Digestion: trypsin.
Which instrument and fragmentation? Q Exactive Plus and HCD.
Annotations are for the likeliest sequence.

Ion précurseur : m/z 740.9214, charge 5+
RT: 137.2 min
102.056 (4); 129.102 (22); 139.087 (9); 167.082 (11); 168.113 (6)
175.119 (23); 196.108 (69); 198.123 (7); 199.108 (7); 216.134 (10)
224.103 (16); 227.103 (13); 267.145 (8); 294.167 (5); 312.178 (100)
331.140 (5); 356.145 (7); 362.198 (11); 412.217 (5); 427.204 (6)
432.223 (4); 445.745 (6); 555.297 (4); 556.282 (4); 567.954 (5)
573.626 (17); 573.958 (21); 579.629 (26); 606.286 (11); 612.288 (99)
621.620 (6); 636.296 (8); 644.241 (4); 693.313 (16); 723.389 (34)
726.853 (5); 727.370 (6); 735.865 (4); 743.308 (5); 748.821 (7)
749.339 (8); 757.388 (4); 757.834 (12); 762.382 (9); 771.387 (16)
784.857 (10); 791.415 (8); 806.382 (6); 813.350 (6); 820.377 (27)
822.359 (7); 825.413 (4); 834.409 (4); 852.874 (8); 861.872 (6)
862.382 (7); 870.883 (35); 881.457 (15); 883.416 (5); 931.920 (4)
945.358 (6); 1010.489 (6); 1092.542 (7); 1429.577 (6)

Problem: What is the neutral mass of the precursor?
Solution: First m/z − 1.00728, then × 5: 3699.571 Da.

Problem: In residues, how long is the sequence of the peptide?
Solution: Length: 34 residues.

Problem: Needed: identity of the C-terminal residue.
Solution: R = arginine.

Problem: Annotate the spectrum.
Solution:
175.119,y1+
312.178,y2+
427.204,y3+
555.297,y4+
723.389,y6+
362.198,y6++
881.457,y8+
556.282,y10++
693.313,y13++
757.834,y14++
822.359,y15++
870.883,y16++
216.134,b2+
644.241,b5+
743.308,b6+
636.296,b11++
749.339,b13++
784.857,b14++
820.377,b15++
294.167,y2-H2O+
813.350,y15-H2O++
861.872,y16-H2O++
198.123,b2-H2O+
199.108,b2-NH3+
432.223,b4-H3PO4+
735.865,b14-H3PO4++
771.387,b15-H3PO4++
931.920,b18-H3PO4++
227.103,internal PE
356.145,internal PEE
412.217,internal PAKD
102.056,Imm-E

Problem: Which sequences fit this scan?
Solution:
1) KSS[Phospho]FNVSDVARPEAAGS[Phospho]PPEEGGC[Carbamidomethyl]TEGTPAKDHR, 0.90
2) KS[Phospho]SFNVSDVARPEAAGS[Phospho]PPEEGGC[Carbamidomethyl]TEGTPAKDHR, 0.05
The fragments leave the site open.

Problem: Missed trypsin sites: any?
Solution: Missed after K1 and K31; count 2.

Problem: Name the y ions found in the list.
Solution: y1, y2, y3, y4, y6, y8, y10, y13, y14, y15 and y16.

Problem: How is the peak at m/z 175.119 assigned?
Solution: At m/z 175.119 the ion is y1+, which denotes the last residue (R), charge 1+.

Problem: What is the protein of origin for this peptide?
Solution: Rho GTPase-activating protein 45 (ARHGAP45, Q92619), residues 576 to 609.